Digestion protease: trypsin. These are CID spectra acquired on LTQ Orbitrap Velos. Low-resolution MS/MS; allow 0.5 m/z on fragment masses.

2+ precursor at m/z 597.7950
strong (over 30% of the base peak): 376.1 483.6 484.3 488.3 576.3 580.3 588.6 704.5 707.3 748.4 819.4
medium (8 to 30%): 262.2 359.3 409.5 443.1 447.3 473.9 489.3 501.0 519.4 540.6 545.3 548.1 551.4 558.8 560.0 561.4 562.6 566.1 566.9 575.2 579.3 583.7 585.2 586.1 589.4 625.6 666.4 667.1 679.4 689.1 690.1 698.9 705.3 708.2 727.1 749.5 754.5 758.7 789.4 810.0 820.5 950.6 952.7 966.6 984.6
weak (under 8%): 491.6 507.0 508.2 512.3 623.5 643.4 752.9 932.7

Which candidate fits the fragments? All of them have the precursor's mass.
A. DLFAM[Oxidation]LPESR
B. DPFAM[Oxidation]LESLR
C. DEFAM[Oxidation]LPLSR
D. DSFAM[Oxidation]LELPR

A, sequence DLFAM[Oxidation]LPESR.

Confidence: 99%
Fragment assignments: {"262.2": "y2", "376.1": "b3", "447.3": "b4", "483.6": "y8 2+", "488.3": "y4", "489.3": "y4 isotope", "576.3": "b5-H2O", "588.6": "p-H2O 2+", "679.4": "a6", "707.3": "b6", "708.2": "b6 isotope", "748.4": "y6", "749.5": "y6 isotope", "819.4": "y7", "820.5": "y7 isotope", "966.6": "y8"}